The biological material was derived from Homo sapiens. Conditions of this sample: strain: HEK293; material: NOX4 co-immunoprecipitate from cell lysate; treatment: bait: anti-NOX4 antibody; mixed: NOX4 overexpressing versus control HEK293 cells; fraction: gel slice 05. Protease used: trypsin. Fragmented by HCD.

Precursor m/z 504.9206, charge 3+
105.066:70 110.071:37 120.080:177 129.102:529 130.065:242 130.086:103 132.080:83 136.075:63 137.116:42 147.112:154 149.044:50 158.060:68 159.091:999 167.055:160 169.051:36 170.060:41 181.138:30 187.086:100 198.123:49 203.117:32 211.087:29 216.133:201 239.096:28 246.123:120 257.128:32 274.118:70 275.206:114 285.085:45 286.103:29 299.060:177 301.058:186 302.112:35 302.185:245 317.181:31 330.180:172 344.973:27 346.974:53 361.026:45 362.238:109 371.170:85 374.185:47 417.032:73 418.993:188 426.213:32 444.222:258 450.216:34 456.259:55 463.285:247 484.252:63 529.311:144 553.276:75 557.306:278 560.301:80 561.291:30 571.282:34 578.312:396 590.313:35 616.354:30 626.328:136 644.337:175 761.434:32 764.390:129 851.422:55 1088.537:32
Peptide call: [Carbamyl]-MFIGGLSWDTSKK
Conf.: 99%
Other possibilities: none close
Modified residues: carbamylation on the N-terminus; Monoisotopic mass: 1511.7443 Da; Precursor mass error: -2.8 ppm; Matched intensity: 46%; Backbone bonds with an ion: 7 of 12; Organism: Homo sapiens
Fragment matches: 120.080 is imm. F, 129.102 is y1-H2O, 130.086 is y1-NH3, 147.112 is y1, 159.091 is imm. W, 275.206 is y2, 317.181 is int(TSK), 362.238 is y3, 374.185 is y6-NH3^2, 426.213 is y7^2, 444.222 is int(GLSW), 463.285 is y4, 560.301 is y5-H2O, 578.312 is y5, 764.390 is y6, 851.422 is y7